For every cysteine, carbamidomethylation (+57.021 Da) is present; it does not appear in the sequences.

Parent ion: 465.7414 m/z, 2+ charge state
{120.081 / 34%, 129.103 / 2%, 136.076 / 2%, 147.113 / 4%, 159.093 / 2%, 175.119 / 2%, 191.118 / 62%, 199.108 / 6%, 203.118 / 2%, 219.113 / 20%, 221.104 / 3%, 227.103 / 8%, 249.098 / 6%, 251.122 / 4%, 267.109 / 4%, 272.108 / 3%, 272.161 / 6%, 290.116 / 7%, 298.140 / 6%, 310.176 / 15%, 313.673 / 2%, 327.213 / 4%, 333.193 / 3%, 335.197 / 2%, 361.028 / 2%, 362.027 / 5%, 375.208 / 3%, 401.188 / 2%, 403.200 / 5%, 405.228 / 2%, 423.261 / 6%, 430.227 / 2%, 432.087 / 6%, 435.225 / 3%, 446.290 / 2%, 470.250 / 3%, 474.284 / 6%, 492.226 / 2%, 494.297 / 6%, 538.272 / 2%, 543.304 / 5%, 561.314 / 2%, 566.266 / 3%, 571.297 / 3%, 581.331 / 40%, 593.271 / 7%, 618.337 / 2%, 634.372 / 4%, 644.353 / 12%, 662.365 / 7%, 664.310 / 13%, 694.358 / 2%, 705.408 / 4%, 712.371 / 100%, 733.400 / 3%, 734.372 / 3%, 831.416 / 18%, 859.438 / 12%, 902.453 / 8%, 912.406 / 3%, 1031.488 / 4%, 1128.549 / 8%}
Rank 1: AFMSALYK
Est. probability: 99%
Modifications: none
Calculated monoisotopic mass: 929.4681 Da
Precursor mass error: +0.2 ppm
Share of listed intensity explained: 62%
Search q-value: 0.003
From protein: NADH dehydrogenase [ubiquinone] 1 beta subcomplex subunit 10 (LOC113491990, A0A7E5V9S9)
Labelled peaks:
{120.081 / 34% = Imm-F, 129.103 / 2% = y1-H2O, 136.076 / 2% = Imm-Y, 147.113 / 4% = y1, 159.093 / 2% = unknown, 175.119 / 2% = unknown, 191.118 / 62% = a2, 199.108 / 6% = unknown, 203.118 / 2% = unknown, 219.113 / 20% = b2, 221.104 / 3% = unknown, 227.103 / 8% = unknown, 249.098 / 6% = unknown, 251.122 / 4% = unknown, 267.109 / 4% = unknown, 272.108 / 3% = int MSA-H2O, 272.161 / 6% = int SAL, 290.116 / 7% = int MSA, 298.140 / 6% = unknown, 310.176 / 15% = y2, 313.673 / 2% = unknown, 327.213 / 4% = unknown, 333.193 / 3% = unknown, 335.197 / 2% = unknown, 361.028 / 2% = unknown, 362.027 / 5% = unknown, 375.208 / 3% = unknown, 401.188 / 2% = unknown, 403.200 / 5% = int MSAL, 405.228 / 2% = unknown, 423.261 / 6% = y3, 430.227 / 2% = y7(2+), 432.087 / 6% = unknown, 435.225 / 3% = int SALY, 446.290 / 2% = unknown, 470.250 / 3% = unknown, 474.284 / 6% = unknown, 492.226 / 2% = unknown, 494.297 / 6% = y4, 538.272 / 2% = unknown, 543.304 / 5% = unknown, 561.314 / 2% = unknown, 566.266 / 3% = unknown, 571.297 / 3% = unknown, 581.331 / 40% = y5, 593.271 / 7% = unknown, 618.337 / 2% = unknown, 634.372 / 4% = unknown, 644.353 / 12% = unknown, 662.365 / 7% = unknown, 664.310 / 13% = unknown, 694.358 / 2% = y6-H2O, 705.408 / 4% = unknown, 712.371 / 100% = y6, 733.400 / 3% = unknown, 734.372 / 3% = unknown, 831.416 / 18% = unknown, 859.438 / 12% = y7, 902.453 / 8% = unknown, 912.406 / 3% = unknown, 1031.488 / 4% = unknown, 1128.549 / 8% = unknown}

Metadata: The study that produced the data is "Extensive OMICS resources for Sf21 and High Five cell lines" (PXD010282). The study's record names Spodoptera frugiperda and Trichoplusia ni. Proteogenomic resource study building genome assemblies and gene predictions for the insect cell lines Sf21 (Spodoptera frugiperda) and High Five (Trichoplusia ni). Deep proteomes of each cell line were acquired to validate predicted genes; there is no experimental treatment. The sample: strain: High Five; material: cells; extract: tryptic peptides, high pH reversed-phase prefractionated; method: MaxQuant Andromeda peak list, HCD FTMS. The proteins had been digested by trypsin. Fragments with a clear isotope pattern were recalculated as singly charged ions.